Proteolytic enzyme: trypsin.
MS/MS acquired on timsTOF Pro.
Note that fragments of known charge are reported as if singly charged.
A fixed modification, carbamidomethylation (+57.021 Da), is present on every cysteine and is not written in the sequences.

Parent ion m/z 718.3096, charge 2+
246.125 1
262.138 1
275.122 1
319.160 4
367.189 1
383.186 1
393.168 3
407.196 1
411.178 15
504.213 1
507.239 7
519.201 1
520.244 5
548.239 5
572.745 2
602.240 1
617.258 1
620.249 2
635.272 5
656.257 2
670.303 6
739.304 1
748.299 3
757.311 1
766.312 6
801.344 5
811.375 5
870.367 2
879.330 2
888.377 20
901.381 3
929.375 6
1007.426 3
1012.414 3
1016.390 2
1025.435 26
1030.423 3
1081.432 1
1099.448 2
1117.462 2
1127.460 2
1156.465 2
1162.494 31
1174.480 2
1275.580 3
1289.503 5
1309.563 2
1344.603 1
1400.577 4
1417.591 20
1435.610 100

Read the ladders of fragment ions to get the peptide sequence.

The precursor at m/z 718.3096, charge 2+, has a neutral mass of 1434.605 Da.

y series, read from the C-terminus, starting from water plus a proton (19.018):
y2 262.138: +243.120 = a gap that could be D + K, or G + W, or R + S
y3 319.160: +57.022 = G
y5 507.239: +188.079 = a gap that could be G + M, or S + T
y6 670.303: +163.064 = Y
y7 801.344: +131.041 = M
y8 888.377: +87.033 = S
y9 1025.435: +137.058 = H
y10 1162.494: +137.059 = H
y11 1275.580: +113.086 = L/I
MH+ exceeds the last y ion by 160.03, corresponding to C(+57.02)

b series | from N-terminus | start H+ (1.007):
b 411.178: +410.171 = a gap of unknown composition
b 548.239: +137.061 = H
b 635.272: +87.033 = S
b 766.312: +131.040 = M
b 929.375: +163.063 = Y
b 1030.423: +101.048 = T
b 1117.462: +87.039 = S
b 1174.480: +57.018 = G
b 1289.503: +115.023 = D
Remaining mass between the last b ion and MH+ - H2O: 128.10 = K

CLHHSMYTSGDK is the matched peptide, and its calculated mass is 1434.602 Da. Telling L from I takes more than these masses.

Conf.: very high
Fragment matches: 262.138 (y2), 319.160 (y3), 507.239 (y5), 670.303 (y6), 801.344 (y7), 888.377 (y8), 1025.435 (y9), 1162.494 (y10), 1275.580 (y11), 411.178 (b3), 548.239 (b4), 635.272 (b5), 766.312 (b6), 929.375 (b7), 1030.423 (b8), 1117.462 (b9), 1174.480 (b10), 1289.503 (b11), 870.367 (y8-H2O), 1007.426 (y9-H2O), 504.213 (y9-H2O++), 572.745 (y10-H2O++), 393.168 (b3-H2O), 617.258 (b5-H2O), 748.299 (b6-H2O), 1012.414 (b8-H2O), 1099.448 (b9-H2O), 1156.465 (b10-H2O), 246.125 (a2), 383.186 (a3), 520.244 (a4), 901.381 (a7), 1435.610 (parent), 519.201 (internal-HSMY)